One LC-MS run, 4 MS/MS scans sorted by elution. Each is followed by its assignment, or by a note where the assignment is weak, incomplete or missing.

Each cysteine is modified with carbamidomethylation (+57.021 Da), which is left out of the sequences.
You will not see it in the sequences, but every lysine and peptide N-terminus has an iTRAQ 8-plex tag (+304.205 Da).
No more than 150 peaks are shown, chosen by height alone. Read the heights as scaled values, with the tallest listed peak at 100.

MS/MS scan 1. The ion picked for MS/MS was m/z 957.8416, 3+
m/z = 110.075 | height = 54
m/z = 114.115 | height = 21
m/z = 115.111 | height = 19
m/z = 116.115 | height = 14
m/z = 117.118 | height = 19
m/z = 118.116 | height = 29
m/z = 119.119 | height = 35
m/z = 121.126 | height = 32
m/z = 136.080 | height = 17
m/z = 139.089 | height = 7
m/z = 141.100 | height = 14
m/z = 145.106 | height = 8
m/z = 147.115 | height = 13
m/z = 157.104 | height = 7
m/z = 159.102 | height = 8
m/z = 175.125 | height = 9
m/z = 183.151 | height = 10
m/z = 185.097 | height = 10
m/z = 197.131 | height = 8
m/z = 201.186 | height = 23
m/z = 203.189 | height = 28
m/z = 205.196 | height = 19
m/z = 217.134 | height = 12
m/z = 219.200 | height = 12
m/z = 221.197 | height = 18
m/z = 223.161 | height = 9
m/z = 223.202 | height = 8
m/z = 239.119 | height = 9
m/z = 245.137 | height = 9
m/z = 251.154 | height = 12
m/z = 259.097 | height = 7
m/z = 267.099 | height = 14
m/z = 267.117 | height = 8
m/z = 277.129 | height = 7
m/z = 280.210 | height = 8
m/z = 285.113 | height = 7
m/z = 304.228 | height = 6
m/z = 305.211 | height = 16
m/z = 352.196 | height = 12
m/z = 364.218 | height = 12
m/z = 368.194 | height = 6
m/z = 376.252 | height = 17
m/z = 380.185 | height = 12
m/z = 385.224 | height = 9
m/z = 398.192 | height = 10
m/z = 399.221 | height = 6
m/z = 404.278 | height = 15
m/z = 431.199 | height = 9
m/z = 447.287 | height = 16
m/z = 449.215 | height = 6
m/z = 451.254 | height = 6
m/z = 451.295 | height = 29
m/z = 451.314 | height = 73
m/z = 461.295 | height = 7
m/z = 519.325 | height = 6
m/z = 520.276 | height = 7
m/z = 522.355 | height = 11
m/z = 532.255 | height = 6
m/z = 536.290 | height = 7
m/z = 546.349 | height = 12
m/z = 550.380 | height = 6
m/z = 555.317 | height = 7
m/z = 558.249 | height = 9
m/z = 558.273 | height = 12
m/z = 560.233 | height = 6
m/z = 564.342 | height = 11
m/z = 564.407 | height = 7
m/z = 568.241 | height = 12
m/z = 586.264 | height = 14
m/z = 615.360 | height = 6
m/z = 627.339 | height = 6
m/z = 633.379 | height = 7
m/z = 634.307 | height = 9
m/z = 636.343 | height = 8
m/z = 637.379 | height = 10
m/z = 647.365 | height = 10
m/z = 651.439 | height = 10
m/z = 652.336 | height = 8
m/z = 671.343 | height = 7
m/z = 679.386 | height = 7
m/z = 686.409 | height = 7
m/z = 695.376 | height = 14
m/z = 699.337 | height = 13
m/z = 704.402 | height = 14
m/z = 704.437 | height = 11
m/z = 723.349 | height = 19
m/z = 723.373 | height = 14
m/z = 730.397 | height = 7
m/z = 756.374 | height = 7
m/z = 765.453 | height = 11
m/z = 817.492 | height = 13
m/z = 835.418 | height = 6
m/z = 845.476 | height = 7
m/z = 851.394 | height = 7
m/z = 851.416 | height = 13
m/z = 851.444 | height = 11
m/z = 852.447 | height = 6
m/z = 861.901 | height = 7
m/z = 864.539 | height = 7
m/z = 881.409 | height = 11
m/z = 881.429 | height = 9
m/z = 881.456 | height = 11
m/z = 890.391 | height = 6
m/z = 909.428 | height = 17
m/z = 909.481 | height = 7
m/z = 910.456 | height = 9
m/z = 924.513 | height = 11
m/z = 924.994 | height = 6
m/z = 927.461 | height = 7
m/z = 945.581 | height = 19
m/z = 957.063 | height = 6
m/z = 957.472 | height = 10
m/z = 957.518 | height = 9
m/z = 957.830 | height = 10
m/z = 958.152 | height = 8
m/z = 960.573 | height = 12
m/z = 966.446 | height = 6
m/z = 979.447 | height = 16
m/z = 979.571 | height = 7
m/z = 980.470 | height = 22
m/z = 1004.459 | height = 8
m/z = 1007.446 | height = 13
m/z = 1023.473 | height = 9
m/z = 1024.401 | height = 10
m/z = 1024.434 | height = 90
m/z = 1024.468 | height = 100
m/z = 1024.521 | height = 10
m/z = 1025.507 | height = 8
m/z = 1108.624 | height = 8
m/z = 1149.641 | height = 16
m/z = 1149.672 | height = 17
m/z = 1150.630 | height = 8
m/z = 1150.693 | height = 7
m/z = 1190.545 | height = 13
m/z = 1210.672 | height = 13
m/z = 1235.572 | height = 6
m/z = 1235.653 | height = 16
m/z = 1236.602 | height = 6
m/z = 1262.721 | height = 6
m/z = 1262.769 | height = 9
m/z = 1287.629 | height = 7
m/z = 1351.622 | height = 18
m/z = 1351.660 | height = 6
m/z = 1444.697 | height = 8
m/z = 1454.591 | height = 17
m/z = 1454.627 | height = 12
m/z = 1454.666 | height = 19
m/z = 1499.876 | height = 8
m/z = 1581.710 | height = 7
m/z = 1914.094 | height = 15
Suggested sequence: AAVEAEANVPSAFSLATIADDAK isolated at M+2 [outside chance, 20%] / AAVEAEAN[Deamidated]VPSAFSLATIADDAK isolated at M+1 [outside chance, 20%]
A deamidated peptide is hard to tell from a heavier isotope of the unmodified one.
Peaks accounted for, assuming the first: 451.314 y1, 522.355 y2, 637.379 y3, 1108.624 y8, 376.252 b1, 447.287 b2, 546.349 b3, 368.194 y4-NH3^2, 305.211 cleaved tag, 114.115 tag reporter, 115.111 tag reporter, 116.115 tag reporter, 117.118 tag reporter, 118.116 tag reporter, 119.119 tag reporter

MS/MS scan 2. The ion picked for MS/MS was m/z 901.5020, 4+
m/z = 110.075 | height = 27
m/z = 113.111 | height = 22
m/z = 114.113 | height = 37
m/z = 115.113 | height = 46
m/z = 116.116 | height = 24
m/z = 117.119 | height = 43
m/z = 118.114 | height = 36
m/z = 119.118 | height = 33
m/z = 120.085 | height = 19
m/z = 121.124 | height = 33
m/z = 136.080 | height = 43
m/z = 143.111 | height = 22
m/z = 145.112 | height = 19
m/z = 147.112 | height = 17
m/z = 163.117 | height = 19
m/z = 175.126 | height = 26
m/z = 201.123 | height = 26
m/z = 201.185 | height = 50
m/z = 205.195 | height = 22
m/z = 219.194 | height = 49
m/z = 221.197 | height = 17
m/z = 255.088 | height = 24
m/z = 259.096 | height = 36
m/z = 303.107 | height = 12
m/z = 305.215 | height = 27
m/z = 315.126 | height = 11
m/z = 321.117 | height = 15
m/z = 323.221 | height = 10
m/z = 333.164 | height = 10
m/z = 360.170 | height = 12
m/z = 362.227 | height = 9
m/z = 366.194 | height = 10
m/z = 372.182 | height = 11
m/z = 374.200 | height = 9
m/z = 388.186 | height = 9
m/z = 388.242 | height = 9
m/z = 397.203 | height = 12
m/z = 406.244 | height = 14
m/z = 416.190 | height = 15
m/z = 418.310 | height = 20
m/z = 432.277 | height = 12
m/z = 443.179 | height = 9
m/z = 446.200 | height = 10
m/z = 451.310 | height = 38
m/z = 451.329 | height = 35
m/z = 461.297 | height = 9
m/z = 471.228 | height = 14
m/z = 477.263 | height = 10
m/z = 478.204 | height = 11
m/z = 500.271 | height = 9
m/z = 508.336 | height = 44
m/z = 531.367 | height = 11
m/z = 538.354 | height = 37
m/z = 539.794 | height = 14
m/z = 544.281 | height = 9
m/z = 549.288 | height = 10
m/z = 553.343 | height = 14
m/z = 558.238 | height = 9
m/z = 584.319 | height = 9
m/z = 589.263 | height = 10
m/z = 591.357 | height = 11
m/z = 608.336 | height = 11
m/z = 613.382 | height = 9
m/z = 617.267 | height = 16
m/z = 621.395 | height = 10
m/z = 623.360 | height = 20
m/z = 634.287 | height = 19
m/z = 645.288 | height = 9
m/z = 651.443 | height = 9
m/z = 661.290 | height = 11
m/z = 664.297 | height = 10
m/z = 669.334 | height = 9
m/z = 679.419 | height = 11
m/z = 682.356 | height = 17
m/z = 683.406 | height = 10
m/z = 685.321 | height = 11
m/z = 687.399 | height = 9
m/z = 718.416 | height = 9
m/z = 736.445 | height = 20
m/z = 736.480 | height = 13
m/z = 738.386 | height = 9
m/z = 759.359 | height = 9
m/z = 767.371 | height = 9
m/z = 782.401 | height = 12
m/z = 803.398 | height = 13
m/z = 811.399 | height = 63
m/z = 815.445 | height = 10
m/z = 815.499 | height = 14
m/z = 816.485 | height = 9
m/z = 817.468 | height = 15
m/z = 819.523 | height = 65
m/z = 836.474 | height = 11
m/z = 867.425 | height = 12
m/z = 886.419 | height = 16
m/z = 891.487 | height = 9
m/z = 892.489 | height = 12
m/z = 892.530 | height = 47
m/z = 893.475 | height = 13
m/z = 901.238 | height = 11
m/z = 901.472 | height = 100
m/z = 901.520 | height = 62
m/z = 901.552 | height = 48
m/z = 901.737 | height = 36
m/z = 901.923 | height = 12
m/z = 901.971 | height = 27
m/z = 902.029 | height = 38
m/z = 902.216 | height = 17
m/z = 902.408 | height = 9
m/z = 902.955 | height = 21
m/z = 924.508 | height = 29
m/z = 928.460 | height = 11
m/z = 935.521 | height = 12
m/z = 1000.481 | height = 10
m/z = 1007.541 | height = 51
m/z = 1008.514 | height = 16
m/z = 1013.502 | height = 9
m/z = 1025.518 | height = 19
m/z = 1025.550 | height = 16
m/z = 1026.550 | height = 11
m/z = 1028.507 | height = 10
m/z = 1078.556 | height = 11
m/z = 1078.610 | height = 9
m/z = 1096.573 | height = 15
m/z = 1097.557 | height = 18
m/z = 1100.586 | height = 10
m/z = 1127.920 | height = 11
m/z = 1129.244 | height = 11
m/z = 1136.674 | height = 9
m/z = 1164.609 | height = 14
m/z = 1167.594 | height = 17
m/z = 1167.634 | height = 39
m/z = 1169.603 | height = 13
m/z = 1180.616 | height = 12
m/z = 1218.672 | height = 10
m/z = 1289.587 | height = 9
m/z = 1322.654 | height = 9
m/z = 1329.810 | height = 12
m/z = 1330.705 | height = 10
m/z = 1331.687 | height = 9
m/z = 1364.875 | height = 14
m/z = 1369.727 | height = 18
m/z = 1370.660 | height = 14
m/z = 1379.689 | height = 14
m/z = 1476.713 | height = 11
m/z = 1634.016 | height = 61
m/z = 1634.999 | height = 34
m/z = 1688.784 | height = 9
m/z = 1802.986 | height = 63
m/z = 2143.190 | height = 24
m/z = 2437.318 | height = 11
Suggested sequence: TFEELTAAYESGEVHPGDLKPALSK isolated at M+1 [probable, 90%]
Mods: only the fixed ones
Elemental formula: C141[13C]21H257N38[15N]3O50
Explained intensity: 27%
Stretches of unproven order: T1-E4, S11-H15, P16-K20, P21-A22
Peaks accounted for: 451.310 y1, 538.354 y2, 651.443 y3, 819.523 y5, 1634.016 y10, 2143.190 y15, 893.475 y20^3, 811.399 b4, 924.508 b5, 1025.550 b6, 1096.573 b7, 1167.634 b8, 1330.705 b9, 1007.541 b6-H2O, 1078.556 b7-H2O, 901.238 precursor^4, 815.499 internal PGDLK, 305.215 cleaved tag, 113.111 tag reporter, 114.113 tag reporter, 115.113 tag reporter, 116.116 tag reporter, 117.119 tag reporter, 118.114 tag reporter, 119.118 tag reporter, 1026.550 b6 13C

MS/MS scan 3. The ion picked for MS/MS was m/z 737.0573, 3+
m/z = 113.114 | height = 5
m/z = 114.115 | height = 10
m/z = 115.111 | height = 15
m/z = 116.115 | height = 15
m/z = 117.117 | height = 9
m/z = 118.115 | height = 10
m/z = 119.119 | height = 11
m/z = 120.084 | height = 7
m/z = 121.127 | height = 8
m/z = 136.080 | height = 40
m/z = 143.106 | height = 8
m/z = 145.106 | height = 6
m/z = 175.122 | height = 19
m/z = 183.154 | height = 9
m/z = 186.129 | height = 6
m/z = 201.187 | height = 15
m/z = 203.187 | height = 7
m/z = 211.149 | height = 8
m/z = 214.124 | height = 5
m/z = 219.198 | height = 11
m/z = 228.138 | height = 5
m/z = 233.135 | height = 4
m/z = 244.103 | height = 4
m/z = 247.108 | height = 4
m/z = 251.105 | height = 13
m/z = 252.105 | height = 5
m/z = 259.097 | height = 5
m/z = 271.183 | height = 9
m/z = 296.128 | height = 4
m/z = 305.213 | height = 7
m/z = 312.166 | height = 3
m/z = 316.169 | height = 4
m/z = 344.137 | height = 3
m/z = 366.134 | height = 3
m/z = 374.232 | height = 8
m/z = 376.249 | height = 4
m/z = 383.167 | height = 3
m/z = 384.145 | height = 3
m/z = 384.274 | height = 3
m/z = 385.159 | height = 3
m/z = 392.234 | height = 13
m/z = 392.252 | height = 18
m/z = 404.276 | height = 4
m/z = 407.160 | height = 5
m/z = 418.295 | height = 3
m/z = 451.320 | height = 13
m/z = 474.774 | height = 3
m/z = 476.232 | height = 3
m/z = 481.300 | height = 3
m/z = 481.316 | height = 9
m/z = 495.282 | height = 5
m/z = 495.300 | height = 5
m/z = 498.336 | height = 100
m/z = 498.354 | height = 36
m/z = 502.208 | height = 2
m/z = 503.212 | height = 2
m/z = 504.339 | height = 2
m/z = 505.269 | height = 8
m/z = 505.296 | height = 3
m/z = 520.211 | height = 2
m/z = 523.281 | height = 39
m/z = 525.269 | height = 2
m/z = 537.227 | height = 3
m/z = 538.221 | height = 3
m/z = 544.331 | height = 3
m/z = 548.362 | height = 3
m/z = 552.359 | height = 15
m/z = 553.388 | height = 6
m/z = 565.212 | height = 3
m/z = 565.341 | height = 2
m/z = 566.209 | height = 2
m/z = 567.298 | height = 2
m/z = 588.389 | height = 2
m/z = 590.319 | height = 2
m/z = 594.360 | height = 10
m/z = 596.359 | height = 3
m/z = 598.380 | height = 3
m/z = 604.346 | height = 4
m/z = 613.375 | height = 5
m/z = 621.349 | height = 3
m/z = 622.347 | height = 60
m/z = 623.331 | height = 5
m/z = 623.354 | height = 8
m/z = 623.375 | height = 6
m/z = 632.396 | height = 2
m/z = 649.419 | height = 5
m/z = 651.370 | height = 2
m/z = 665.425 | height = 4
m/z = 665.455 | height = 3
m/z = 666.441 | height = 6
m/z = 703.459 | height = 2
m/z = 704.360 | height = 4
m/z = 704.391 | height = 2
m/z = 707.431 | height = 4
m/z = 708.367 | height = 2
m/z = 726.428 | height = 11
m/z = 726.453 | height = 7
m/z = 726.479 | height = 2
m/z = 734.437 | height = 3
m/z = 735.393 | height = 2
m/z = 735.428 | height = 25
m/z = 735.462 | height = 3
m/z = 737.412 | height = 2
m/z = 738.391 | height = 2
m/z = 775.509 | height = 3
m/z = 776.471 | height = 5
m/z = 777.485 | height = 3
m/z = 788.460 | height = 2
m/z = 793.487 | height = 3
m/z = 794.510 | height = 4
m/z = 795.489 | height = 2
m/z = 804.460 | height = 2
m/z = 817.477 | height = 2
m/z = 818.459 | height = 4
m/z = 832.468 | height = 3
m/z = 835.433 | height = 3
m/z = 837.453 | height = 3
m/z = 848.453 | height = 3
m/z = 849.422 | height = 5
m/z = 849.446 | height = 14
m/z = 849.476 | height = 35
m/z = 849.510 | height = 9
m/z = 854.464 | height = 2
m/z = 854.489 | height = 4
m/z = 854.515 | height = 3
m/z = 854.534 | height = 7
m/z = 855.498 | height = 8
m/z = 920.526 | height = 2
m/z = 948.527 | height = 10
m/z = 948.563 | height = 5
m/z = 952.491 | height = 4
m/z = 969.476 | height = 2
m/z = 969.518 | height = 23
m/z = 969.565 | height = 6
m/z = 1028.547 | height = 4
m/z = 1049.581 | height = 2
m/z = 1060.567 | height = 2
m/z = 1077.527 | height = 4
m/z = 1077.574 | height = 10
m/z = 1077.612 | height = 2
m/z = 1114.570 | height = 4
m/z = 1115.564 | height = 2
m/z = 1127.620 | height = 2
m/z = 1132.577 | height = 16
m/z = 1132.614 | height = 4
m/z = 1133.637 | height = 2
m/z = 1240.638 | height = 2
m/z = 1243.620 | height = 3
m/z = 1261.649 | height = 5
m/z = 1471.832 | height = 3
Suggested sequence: SMVINVEYNQ[Deamidated]LDPLLR [uncertain, 50%] / SMVINVEYN[Deamidated]QLDPLLR [uncertain, 45%]
Localization is not certain.
Peaks accounted for, assuming the first: 175.122 y1, 498.336 y4, 613.375 y5, 726.453 y6, 855.498 y7, 969.518 y8, 1132.614 y9, 1261.649 y10, 392.252 b1, 523.281 b2, 622.347 b3, 735.428 b4, 849.476 b5, 948.563 b6, 1077.574 b7, 1240.638 b8, 481.316 y4-NH3, 952.491 y8-NH3, 1114.570 y9-H2O, 1243.620 y10-H2O, 835.433 y14-NH3^2, 505.269 b2-H2O, 604.346 b3-H2O, 832.468 b5-NH3, 1060.567 b7-NH3, 495.282 a2, 594.360 a3, 407.160 internal EYN, 305.213 cleaved tag, 113.114 tag reporter, 114.115 tag reporter, 115.111 tag reporter, 116.115 tag reporter, 117.117 tag reporter, 118.115 tag reporter, 119.119 tag reporter, 623.354 b3 13C, 1115.564 y9-H2O 13C

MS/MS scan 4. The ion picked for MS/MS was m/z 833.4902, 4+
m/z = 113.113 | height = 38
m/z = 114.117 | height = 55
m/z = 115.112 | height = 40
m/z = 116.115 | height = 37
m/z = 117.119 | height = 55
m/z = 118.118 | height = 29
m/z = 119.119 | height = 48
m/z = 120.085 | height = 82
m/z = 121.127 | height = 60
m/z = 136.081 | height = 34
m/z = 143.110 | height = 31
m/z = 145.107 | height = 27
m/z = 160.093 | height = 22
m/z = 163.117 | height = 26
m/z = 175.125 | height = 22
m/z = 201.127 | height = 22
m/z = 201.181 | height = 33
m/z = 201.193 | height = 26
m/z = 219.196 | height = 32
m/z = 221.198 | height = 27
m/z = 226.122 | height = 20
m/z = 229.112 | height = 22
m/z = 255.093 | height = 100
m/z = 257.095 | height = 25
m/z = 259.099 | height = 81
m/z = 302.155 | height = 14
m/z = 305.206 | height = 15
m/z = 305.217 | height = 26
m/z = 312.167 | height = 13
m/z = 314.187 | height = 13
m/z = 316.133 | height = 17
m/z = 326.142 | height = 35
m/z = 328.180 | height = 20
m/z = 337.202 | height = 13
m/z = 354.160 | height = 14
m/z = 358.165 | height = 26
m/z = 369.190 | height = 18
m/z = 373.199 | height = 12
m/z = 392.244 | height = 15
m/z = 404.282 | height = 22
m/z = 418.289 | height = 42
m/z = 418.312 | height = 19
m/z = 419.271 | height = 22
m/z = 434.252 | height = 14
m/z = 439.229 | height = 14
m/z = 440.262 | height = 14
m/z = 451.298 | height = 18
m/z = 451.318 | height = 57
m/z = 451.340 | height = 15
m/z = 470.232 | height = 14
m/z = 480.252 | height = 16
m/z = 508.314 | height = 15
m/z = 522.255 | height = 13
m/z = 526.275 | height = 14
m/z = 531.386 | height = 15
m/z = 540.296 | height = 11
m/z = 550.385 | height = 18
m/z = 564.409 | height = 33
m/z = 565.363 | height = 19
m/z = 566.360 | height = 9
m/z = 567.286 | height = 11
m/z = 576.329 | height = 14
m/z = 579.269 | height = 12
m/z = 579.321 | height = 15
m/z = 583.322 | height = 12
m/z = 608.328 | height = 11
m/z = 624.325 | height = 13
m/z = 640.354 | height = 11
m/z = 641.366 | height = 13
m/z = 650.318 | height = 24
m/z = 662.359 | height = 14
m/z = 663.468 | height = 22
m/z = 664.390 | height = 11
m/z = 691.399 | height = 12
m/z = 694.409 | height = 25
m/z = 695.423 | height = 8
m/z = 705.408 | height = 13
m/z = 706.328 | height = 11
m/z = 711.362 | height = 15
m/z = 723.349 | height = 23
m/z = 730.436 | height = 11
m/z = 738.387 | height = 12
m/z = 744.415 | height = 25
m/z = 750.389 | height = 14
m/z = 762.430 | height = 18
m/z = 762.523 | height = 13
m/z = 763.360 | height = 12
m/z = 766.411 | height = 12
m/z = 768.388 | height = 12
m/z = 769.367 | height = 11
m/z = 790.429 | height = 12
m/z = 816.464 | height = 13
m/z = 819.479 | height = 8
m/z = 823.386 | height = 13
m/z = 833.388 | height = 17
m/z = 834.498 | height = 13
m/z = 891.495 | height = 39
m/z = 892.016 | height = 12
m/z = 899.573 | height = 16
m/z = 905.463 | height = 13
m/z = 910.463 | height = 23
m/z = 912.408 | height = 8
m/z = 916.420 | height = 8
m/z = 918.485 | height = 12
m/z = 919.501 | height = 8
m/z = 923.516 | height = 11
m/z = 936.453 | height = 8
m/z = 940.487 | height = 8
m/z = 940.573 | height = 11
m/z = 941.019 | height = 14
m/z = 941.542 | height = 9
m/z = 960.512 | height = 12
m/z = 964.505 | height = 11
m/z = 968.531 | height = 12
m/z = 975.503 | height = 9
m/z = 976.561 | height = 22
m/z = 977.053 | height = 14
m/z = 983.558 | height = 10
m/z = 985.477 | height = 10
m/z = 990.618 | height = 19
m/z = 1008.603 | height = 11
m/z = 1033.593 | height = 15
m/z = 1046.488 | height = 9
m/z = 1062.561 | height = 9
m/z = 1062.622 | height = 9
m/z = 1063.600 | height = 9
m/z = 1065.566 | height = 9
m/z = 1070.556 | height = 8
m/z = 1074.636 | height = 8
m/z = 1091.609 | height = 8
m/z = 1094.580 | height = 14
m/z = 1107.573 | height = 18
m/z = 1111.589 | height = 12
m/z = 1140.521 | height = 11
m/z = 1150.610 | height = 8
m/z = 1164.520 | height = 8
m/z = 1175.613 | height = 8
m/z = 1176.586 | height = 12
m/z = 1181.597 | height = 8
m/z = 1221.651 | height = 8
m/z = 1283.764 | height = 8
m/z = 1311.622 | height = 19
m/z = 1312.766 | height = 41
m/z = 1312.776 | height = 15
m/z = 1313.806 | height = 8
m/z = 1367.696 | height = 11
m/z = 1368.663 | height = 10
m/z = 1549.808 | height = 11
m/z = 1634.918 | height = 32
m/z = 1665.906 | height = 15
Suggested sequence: IFEGKEPPQFVALFQPMVVLK isolated at M+1 [probable, 90%] / IFEGKEPPQFVALFQ[Deamidated]PMVVLK [outside chance, 10%]
A deamidated peptide is hard to tell from a heavier isotope of the unmodified one.
Mods: only the fixed ones
Elemental formula: C138[13C]21H253N34[15N]3O37S
Explained intensity: 23%
Stretches of unproven order: G4-E6, P8-Q9, L13-Q15, P16-M17
Peaks accounted for, assuming the first: 451.318 y1, 564.409 y2, 663.468 y3, 762.523 y4, 990.618 y6, 418.289 b1, 565.363 b2, 694.409 b3, 1312.776 b6, 705.408 b7^2, 1634.918 b9, 891.495 b10^2, 941.019 b11^2, 976.561 b12^2, 113.113 tag reporter, 114.117 tag reporter, 115.112 tag reporter, 116.115 tag reporter, 117.119 tag reporter, 118.118 tag reporter, 119.119 tag reporter

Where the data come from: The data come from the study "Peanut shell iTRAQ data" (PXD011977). Source species: Arachis hypogaea. Sample conditions: run type: fraction series; material: shell; extract: high-pH reversed-phase peptide fraction; itraq channels: mixed treatment conditions. Proteins were digested with trypsin. Spectrometer: TripleTOF 5600.